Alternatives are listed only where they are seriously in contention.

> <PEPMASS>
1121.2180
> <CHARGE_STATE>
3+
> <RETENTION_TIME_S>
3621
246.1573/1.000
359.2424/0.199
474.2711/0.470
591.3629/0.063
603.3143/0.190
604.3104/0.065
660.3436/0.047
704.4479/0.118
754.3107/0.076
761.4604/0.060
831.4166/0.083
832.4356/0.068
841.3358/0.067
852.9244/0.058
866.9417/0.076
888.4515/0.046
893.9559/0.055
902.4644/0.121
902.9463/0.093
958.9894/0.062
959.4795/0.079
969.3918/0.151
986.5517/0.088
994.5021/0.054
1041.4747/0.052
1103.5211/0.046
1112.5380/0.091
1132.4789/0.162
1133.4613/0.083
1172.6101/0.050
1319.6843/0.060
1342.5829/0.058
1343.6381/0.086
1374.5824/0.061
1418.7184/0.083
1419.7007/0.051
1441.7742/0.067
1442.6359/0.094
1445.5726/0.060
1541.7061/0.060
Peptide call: VLGAHILGP[+15.9949]GAGEMVNEAALALEYGASC[+47.9847]EDIAR
ID confidence: medium, 70%
Could also be: VLGAHILGPGAGEM[+15.9949]VNEAALALEYGASC[+47.9847]EDIAR - very low, 20%
The doubt is over which residue is modified.
Fragment assignments (best match):
ion	m/z
y2+	246.1573
y4+	474.2711
y3+	359.2424
y5+	603.3143
y10+	1132.4789
y9+	969.3918
b19++	902.4644
b7+	704.4479
b15+	1418.7184
b17++	831.4166
y6+	754.3107
b18++	866.9417
y7+	841.3358
b6+	591.3629
b20++	958.9894
y12+	1374.5824
b8+	761.4604
b14+	1319.6843
y14-NH3+	1541.7061
b19-NH3++	893.9559
b21++	994.5021
b14++	660.3436

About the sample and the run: Species sampled: Homo sapiens. The sample: material: kidney biopsy, formalin-fixed paraffin-embedded; clinical group: focal segmental glomerulosclerosis (children). Enzyme: trypsin. MS2 spectra: HCD, acquired on Q Exactive HF.